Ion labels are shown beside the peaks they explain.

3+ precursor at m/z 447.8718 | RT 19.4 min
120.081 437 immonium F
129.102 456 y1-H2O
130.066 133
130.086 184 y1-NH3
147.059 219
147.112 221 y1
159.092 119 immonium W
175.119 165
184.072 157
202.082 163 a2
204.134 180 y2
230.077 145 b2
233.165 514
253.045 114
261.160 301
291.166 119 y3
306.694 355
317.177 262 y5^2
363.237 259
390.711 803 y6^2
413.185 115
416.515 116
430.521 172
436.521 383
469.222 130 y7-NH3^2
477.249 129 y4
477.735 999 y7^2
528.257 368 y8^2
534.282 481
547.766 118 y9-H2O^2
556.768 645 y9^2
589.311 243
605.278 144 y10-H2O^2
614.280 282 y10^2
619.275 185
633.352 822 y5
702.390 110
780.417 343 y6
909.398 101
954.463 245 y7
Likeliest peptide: NDGTC(pam)FRWSGK (highly likely)
Molecular formula: C57H84N18O18S | Error: +0.3 ppm | Protein: ROK family protein (Amuc_0590, B2UPF0) | Taxon: Akkermansia muciniphila | Precursor neutral mass: 1340.594 Da

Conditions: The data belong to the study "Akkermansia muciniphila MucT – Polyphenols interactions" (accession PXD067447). The sample is from Akkermansia muciniphila ATCC BAA-835. The sample: strain: MucT (ATCC BAA-835); material: cells; medium: basal medium; treatment: vehicle control; time: 12 h. Cleaved with trypsin. Fragment spectra were generated by HCD and measured on Orbitrap Exploris 480.